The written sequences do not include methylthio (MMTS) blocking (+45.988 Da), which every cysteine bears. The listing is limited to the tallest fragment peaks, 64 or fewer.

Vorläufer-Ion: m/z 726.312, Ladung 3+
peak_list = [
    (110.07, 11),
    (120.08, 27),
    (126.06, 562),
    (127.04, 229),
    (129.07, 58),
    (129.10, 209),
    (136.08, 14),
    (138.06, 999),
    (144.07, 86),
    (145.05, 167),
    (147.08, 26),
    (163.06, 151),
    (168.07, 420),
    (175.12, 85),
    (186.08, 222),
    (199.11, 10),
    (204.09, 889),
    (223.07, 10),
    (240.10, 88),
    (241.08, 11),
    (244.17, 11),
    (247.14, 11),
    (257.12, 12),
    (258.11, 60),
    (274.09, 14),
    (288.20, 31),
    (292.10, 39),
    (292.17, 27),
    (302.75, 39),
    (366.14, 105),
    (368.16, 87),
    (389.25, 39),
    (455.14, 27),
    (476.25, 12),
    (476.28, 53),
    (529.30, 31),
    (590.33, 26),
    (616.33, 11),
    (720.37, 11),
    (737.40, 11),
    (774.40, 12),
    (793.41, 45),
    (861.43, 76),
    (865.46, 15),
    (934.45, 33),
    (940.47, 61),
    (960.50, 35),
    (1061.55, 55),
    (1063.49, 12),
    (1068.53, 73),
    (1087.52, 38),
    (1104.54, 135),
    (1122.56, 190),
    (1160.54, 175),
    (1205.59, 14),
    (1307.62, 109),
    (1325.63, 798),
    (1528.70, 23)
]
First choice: EQQFN(HexNAc2Hex4)STIR (0.90)
Molecular formula: C87H141N17O47; Matched intensity: 63%; Bond coverage: 7 of 8; Residues whose order the peaks leave open: E1-Q2
Labelled peaks: F immonium (120.08), HexNAc fragment oxonium (138.06), HexNAc fragment oxonium (144.07), HexNAc-2H2O oxonium (168.07), y1 (175.12), HexNAc-H2O oxonium (186.08), HexNAc oxonium (204.09), b2-H2O (240.10), b2-NH3 (241.08), internal QQ (257.12), b2 (258.11), y2 (288.20), HexHexNAc oxonium (366.14), b3-H2O (368.16), y3 (389.25), y4 (476.28), y5 (590.33), y6-NH3 (720.37), y6 (737.40), y7 (865.46), Y0 (1122.56), Y1 (1325.63), Y2 (1528.70)

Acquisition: The study's record names Caenorhabditis elegans and Homo sapiens. Anti-HA immunoprecipitation, glycine elution; FASP (worms) or S-Trap (HEK293) trypsin digestion, C18 desalting; nanoLC C18 reversed-phase, data-dependent acquisition on Q Exactive HF (HCD) or Orbitrap Fusion (CID, ion trap); Proteome Discoverer/Mascot search. Recorded for this sample: strain: HEK293; material: cells; extract: anti-HA immunoprecipitate; method: Q Exactive HF, HCD. Protease: trypsin. Fragmentation used: HCD.